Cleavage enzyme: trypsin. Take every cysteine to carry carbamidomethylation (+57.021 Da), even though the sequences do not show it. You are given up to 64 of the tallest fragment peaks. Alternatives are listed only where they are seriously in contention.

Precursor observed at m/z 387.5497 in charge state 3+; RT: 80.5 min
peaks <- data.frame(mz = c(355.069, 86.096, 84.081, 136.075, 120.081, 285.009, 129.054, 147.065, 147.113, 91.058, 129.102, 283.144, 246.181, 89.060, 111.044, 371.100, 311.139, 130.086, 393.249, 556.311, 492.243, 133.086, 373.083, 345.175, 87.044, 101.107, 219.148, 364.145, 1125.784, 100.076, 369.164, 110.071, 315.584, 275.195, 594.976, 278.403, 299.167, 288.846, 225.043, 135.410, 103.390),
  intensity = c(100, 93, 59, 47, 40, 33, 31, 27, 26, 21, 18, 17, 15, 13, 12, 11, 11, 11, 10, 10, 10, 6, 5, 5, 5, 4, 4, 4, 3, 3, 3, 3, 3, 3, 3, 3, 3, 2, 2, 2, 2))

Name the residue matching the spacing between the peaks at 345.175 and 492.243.
Measured gap 147.068 versus residue mass 147.068: a match to phenylalanine (F).

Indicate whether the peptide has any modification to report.
No, nothing to report.

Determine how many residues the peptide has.
Number of residues: 9.

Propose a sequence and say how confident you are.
{"KTDFLYFVK": 0.99}

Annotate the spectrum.
84.081 [immonium K-NH3] | 86.096 [immonium L/I] | 101.107 [a1] | 120.081 [immonium F] | 129.102 [y1-H2O] | 130.086 [y1-NH3] | 136.075 [immonium Y] | 147.113 [y1] | 246.181 [y2] | 345.175 [b3] | 393.249 [y3] | 492.243 [b4] | 556.311 [y4]